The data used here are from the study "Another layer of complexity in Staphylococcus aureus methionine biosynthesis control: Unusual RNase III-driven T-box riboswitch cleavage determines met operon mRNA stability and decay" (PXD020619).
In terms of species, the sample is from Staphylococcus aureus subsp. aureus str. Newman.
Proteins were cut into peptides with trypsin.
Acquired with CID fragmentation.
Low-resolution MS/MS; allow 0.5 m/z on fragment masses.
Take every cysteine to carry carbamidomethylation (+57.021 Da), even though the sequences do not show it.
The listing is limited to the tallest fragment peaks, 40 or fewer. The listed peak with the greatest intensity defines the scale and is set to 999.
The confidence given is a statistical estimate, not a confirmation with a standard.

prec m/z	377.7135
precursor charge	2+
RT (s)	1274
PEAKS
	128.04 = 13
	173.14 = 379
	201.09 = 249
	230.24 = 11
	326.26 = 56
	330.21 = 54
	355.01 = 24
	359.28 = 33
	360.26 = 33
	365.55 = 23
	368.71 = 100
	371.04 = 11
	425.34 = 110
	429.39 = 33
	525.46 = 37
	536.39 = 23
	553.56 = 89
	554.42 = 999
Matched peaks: 173.14 [a2+] | 201.09 [b2+] | 326.26 [y3+] | 330.21 [b3+] | 368.71 [p-H2O++] | 425.34 [y4+] | 429.39 [b4+] | 536.39 [y5-H2O+] | 554.42 [y5+]
Plausible peptides:
  SIEVGNK[+8.0142] (0.98)
Modified residues: a heavy SILAC label on K7; Elemental formula: C25[13C]6H55N7[15N]2O12; Calculated mass: 753.4112 Da; Precursor mass error: +1.6 ppm; Share of listed intensity explained: 88%; Backbone bonds with an ion: 3 of 6; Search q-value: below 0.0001; Protein match: Polyribonucleotide nucleotidyltransferase (NWMN_0470, A0A0H3K746); Organism: Staphylococcus aureus; Precursor neutral mass: 753.412 Da; Stretches of unproven order: S1-I2, G5-K7